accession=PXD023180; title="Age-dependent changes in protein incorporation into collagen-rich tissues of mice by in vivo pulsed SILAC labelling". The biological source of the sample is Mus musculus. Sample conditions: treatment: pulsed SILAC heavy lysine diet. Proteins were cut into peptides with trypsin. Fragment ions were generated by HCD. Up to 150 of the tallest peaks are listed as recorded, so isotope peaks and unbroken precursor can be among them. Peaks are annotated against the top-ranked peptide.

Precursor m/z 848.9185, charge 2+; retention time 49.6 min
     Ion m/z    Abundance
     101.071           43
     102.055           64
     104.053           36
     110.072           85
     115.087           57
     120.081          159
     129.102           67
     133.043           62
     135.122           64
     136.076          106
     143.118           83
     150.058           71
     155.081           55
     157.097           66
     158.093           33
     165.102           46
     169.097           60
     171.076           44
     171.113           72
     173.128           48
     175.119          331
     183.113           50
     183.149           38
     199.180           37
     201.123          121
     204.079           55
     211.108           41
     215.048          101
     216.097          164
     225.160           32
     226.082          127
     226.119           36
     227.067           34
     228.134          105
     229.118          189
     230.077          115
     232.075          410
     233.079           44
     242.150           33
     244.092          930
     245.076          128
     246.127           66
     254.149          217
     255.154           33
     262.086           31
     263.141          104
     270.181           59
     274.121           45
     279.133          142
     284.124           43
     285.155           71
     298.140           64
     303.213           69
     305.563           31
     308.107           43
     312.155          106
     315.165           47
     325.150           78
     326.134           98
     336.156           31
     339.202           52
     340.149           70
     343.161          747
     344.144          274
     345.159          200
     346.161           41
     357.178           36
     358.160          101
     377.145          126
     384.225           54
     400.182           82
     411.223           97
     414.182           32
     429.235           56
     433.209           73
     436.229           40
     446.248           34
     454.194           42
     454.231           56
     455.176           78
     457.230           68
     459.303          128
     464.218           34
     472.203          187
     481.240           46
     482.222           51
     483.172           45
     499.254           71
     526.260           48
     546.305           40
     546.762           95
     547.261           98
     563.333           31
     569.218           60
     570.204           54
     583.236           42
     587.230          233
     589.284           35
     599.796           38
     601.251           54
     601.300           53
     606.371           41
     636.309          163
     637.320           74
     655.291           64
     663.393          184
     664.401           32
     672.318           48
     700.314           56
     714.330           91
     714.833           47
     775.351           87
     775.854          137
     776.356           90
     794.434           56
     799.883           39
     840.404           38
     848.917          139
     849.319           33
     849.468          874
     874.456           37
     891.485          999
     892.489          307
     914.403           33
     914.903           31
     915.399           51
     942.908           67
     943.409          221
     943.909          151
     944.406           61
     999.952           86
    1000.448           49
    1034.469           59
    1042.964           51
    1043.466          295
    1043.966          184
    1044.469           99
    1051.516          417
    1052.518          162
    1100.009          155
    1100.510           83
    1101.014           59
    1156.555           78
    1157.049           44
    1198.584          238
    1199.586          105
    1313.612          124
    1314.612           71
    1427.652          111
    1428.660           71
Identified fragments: 175.119 is y1 +R | 303.213 is y2 +K | 459.303 is y4 +GV | 606.371 is y5 +F | 663.393 is y6 +G | 794.434 is y7 +M | 891.485 is y8 +P | 446.248 is y8(2+) | 1051.516 is y9 +C[Carbamidomethyl] | 526.260 is y9(2+) | 1198.584 is y10 +F | 599.796 is y10(2+) | 1313.612 is y11 +D | 1427.652 is y12 +N | 714.330 is y12(2+) | 157.097 is b2 +VG | 270.181 is b3 +I | 384.225 is b4 +N | 499.254 is b5 +D | 158.093 is y1-NH3 | 874.456 is y8-NH3 | 481.240 is b5-H2O | 482.222 is b5-NH3 | 129.102 is a2 | 840.404 is prec-NH3(2+) | 848.917 is prec(2+) | 285.155 is internal GIN | 343.161 is internal IND | 377.145 is internal NDF | 400.182 is internal GIND | 589.284 is internal PMGFGV | 104.053 is imm M | 120.081 is imm F | 133.043 is imm C(cam) | 664.401 is y6 isotope | 714.833 is y12(2+) isotope | 892.489 is y8 isotope | 1052.518 is y9 isotope | 1199.586 is y10 isotope | 1314.612 is y11 isotope | 1428.660 is y12 isotope
Peptide: VGINDFC[Carbamidomethyl]PMGFGVKR
Confidence in the match: 99%
Next best: none
Modifications: carbamidomethylation on C7
Elemental formula: C75H117N21O20S2
Error: -0.0 ppm
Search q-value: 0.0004
Neutral mass: 1695.822 Da
Order not shown by the fragments: V1-G2, G12-V13